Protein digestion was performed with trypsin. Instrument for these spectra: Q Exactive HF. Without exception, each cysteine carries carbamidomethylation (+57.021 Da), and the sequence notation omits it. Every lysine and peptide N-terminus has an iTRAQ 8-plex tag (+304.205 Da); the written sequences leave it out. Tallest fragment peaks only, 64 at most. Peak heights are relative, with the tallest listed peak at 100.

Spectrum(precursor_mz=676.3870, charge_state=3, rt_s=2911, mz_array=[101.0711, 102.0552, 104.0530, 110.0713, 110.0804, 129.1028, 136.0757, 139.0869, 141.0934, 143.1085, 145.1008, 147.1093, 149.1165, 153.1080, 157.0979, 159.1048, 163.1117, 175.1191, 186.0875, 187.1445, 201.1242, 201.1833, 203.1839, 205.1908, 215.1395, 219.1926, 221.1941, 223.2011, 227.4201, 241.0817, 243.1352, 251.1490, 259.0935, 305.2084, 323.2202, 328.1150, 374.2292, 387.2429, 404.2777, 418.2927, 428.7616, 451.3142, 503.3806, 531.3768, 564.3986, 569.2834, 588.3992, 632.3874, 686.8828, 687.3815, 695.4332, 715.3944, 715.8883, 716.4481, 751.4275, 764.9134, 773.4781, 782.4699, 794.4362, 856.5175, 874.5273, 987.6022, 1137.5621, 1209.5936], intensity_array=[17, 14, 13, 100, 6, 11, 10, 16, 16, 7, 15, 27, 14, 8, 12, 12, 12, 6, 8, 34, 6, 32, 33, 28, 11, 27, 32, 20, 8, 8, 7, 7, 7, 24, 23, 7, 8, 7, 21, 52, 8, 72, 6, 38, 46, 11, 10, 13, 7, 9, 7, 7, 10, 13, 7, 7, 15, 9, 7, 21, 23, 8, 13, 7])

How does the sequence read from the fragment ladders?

The precursor m/z of 676.3870 at charge 3+ translates to a neutral mass of 2026.139 Da.

y ladder, read from the C-terminal end, beginning with water plus a proton (19.018):
y1 451.3142: +432.2964 = K(+304.21)
y2 564.3986: +113.0844 = L/I
y3 695.4332: +131.0346 = M
y4 782.4699: +87.0367 = S
Remainder from the last y ion to MH+: 1244.68 = a gap, not read here

b series | from N-terminus | start H+ (1.007):
b1 418.2927: +417.2854 = L/I with the terminal +304.21
b2 531.3768: +113.0841 = L/I
b3 588.3992: +57.0224 = G
b4 716.4481: +128.0489 = Q
b5 773.4781: +57.0300 = G
b6 874.5273: +101.0492 = T
b7 987.6022: +113.0749 = L/I

From b 987.6022, y 782.4699 and the neutral mass: 258.08 = possibly E + E

Result: LLGQGTL(258.08 Da)SMLK, incomplete where a mass is shown. Mass does not tell L from I, so L stands for either.

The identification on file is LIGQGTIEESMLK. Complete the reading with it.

258.08 Da is EE, whose residues add up to 258.085.
Total: 2026.159 Da calculated, 2026.139 Da from the precursor.

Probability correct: 99%
Assignments: immonium Q at 101.0711, immonium E at 102.0552, immonium M at 104.0530, tag ion at 305.2084, b1 at 418.2927, y1 at 451.3142, a2 at 503.3806, b2 at 531.3768, y2 at 564.3986, b3 at 588.3992, y3 at 695.4332, b4 at 716.4481, b5 at 773.4781, y4 at 782.4699, b6-H2O at 856.5175, b6 at 874.5273, b7 at 987.6022